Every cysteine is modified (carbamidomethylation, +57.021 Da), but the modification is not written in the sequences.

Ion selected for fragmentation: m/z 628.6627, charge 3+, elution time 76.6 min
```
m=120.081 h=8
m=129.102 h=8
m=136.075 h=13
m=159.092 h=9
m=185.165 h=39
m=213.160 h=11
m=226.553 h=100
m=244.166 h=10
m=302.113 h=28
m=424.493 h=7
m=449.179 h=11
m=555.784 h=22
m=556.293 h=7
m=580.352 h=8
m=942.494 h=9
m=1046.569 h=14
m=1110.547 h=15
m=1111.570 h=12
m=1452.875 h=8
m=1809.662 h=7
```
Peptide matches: {"LVDWFIPATM[+15.9949]HPDVVK": "uncertain"}
Explained peaks: {"185.165": "a2", "555.784": "y10²⁺", "1110.547": "y10", "1046.569": "y10-CH4SO", "449.179": "DWF internal", "213.160": "b2", "159.092": "imm(W)", "942.494": "b8", "120.081": "imm(F)", "129.102": "y1-H2O"}

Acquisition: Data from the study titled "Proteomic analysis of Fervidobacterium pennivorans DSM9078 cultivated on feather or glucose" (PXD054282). Sample origin: Fervidobacterium pennivorans DSM 9078. The sample: strain: DSM 9078; genome: CP003260. The peptides result from digestion with trypsin. Source instrument: Orbitrap Exploris 480.